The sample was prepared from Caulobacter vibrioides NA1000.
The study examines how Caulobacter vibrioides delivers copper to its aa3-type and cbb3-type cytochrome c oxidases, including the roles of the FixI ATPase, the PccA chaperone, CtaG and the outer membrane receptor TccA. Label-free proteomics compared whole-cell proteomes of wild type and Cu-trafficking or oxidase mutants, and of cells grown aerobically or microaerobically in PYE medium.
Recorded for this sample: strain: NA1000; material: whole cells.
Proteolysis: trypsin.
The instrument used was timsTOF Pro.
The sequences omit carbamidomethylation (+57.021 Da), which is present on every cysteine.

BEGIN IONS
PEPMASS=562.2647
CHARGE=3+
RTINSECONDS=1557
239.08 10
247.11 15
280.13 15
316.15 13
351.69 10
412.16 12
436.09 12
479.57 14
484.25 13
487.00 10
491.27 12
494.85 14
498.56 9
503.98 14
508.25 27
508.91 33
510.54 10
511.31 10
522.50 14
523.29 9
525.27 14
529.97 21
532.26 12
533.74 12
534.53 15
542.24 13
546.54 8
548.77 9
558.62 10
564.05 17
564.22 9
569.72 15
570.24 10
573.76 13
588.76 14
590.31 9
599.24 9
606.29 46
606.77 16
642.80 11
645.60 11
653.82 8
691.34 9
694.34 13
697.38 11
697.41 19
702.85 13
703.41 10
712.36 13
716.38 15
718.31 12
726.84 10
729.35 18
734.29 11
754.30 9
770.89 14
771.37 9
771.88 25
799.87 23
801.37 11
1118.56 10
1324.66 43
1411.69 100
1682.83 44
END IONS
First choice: SGESLDDHFWAHRK (prob. 99%)
Modifications: none | Error: -1.8 ppm | Share of listed intensity explained: 25% | Bonds covered: 7 of 13 | Protein match: Uncharacterized protein (CCNA_00314, A0A0H3C6I1) | Position in protein: 98-111 | Precursor neutral mass: 1683.772 Da | Order not shown by the fragments: S1-E3, H8-F9, A11-K14
Fragment ions: b8-H2O++ at 412.16, y7++ at 491.27, y4 at 511.31, y8++ at 548.77, y9++ at 606.29, y10-H2O++ at 653.82, y5 at 697.38, y10 at 1324.66, y11 at 1411.69